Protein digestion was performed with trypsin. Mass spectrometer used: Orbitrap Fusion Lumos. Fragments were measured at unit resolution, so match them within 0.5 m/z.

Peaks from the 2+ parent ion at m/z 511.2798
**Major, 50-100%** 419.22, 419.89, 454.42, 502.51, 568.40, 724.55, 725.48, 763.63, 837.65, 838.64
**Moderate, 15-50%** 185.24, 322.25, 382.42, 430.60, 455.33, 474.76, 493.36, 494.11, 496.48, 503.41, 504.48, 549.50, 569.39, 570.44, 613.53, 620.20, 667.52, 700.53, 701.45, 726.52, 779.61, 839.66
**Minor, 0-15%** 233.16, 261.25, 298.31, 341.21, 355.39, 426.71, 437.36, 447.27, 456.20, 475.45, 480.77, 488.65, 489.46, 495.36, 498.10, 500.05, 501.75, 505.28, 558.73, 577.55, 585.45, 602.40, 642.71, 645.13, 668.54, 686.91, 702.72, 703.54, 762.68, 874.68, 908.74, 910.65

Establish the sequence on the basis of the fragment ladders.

With a charge of 2+, the precursor at m/z 511.2798 amounts to 1020.545 Da as a neutral molecule.

From the C-terminus, the y series, with water plus one proton (19.018) as its origin:
y2 322.25: +303.23 = a gap that may be F + R, or M(+15.99) + R (this step gives no order)
y3 437.36: +115.11 = D
y4 568.40: +131.04 = M
y5 667.52: +99.12 = V
y6 724.55: +57.03 = G
y7 837.65: +113.10 = L/I
y8 908.74: +71.09 = A
End of the y ladder to MH+: 112.81 = L/I

The b ladder begins at 1.007 (a proton) and is read from the N-terminus:
b2 185.24: +184.23 = a gap that may be A + L/I, or P + S (this step gives no order)
b3 298.31: +113.07 = L/I
b4 355.39: +57.08 = G
b5 454.42: +99.03 = V
b6 585.45: +131.03 = M
b7 700.53: +115.08 = D
Spacing between the final b ion and MH+ minus water: 303.01 = a gap that may be F + R, or M(+15.99) + R (this step gives no order)

Result: LALGVMD<303.23>, incomplete where a mass is shown. L = Leu or Ile.

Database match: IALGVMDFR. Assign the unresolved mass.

The gap of 303.23 is FR, calculated 303.170.
Peptide mass: 1020.543 Da (calculated).

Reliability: confident, 99%
Fragment annotation:
185.24 b2
298.31 b3
322.25 y2
355.39 b4
437.36 y3
454.42 b5
502.51 prec-18^2+
568.40 y4
569.39 y4 13C
585.45 b6
667.52 y5
668.54 y5 13C
700.53 b7
724.55 y6
837.65 y7
908.74 y8